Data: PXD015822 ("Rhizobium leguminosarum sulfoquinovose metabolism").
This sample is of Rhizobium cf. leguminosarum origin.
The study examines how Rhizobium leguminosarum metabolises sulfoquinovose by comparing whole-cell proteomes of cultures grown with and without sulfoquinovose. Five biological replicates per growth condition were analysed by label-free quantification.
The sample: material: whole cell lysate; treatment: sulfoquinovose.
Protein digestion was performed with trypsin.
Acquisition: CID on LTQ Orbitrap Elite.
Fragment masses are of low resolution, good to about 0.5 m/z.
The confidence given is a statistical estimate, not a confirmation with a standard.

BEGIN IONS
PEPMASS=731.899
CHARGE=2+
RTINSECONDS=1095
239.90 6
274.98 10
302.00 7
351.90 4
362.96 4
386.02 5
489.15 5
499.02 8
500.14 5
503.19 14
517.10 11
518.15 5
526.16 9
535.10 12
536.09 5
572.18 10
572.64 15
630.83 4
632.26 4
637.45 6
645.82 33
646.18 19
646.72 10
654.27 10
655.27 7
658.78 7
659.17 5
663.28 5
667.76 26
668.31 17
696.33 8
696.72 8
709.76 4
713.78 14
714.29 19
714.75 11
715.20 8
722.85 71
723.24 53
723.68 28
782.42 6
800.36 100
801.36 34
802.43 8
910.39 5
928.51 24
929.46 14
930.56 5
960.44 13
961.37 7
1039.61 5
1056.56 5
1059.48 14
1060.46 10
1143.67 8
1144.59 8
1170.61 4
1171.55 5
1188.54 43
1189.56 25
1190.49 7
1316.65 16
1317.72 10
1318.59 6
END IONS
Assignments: 503.19 is y4; 632.26 is y5 +E; 800.36 is y7 +PA; 928.51 is y8 +K; 1056.56 is y9 +Q; 1143.67 is y10 +S; 572.18 is y10(2+); 645.82 is y11(2+) +F; 696.33 is y12(2+) +T; 535.10 is b5; 663.28 is b6 +K; 960.44 is b9 +PAE; 1059.48 is b10 +V; 1188.54 is b11 +E; 1316.65 is b12 +K; 658.78 is b12(2+); 782.42 is y7-H2O; 910.39 is y8-H2O; 1039.61 is y9-NH3; 302.00 is b3-H2O; 517.10 is b5-H2O; 1170.61 is b11-H2O; 1171.55 is b11-NH3; 722.85 is prec-H2O(2+); 536.09 is b5 13C; 801.36 is y7 13C; 929.46 is y8 13C; 961.37 is b9 13C; 1060.46 is b10 13C; 1189.56 is b11 13C; 1317.72 is b12 13C
Peptide candidates:
1. ATFSQKPAEVEKK, 99%
Formula: C65H107N17O21; Share of listed intensity explained: 60%; Cleavages seen: 11 of 12; Residues the ladder does not order: P7-A8